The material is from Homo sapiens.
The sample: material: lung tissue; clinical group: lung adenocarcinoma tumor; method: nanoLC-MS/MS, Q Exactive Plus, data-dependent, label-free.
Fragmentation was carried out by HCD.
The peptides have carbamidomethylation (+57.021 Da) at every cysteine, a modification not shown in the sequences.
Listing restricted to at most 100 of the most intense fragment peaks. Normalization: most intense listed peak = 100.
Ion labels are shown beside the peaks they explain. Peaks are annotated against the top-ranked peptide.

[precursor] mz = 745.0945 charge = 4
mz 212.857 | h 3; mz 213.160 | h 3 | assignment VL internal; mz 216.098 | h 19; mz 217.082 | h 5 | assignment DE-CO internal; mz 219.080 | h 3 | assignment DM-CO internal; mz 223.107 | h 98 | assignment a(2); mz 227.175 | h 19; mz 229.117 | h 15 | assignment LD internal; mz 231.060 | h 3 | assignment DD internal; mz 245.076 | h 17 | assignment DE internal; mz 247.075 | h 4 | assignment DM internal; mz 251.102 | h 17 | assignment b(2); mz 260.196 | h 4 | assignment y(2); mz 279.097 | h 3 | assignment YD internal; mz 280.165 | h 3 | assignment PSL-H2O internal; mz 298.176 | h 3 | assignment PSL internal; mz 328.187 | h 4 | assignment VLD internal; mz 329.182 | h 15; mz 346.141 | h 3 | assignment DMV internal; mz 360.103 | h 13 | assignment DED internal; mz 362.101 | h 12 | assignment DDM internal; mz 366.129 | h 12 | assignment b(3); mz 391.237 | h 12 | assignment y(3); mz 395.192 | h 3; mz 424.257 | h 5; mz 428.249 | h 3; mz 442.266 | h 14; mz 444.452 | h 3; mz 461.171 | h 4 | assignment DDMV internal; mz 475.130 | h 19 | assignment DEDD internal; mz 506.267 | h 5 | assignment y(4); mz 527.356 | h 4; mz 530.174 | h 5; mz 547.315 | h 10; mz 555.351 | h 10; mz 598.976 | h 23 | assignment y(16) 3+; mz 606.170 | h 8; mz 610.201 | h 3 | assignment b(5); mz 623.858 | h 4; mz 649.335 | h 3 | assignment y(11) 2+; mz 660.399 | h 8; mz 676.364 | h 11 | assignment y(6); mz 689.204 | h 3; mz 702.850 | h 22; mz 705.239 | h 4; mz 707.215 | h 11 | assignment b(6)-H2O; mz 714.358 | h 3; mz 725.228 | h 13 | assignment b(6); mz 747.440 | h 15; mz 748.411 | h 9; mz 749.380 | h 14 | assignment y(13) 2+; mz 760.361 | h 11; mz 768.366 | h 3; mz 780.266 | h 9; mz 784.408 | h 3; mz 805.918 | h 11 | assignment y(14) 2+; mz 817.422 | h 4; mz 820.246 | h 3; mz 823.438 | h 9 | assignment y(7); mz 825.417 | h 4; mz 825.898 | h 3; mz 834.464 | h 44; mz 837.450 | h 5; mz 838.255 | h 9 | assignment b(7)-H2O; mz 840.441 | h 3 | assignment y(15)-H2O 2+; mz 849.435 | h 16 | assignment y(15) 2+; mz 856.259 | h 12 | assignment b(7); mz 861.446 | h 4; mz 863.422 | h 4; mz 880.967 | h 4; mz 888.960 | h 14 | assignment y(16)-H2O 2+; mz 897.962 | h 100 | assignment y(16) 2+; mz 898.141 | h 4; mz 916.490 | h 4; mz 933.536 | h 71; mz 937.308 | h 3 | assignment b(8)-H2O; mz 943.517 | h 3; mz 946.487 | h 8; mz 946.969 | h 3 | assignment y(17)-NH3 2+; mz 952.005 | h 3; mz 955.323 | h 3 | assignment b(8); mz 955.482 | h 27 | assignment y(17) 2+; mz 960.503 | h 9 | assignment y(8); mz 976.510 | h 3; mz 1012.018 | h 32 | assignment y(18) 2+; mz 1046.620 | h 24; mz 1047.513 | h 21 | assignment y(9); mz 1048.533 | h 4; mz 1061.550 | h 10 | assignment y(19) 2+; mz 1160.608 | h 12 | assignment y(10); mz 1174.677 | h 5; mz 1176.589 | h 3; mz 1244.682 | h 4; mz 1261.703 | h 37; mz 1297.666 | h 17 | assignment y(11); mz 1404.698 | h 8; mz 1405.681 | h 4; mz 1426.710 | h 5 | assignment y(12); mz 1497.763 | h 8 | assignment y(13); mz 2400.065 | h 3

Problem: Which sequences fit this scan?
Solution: SYDEDDMVLDPSLAEHLSHFGIDMLK
Confidence: high

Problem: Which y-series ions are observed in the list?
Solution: y2, y3, y4, y6, y7, y8, y9, y10, y11, y12, y13, y14, y15, y16, y17, y18 and y19.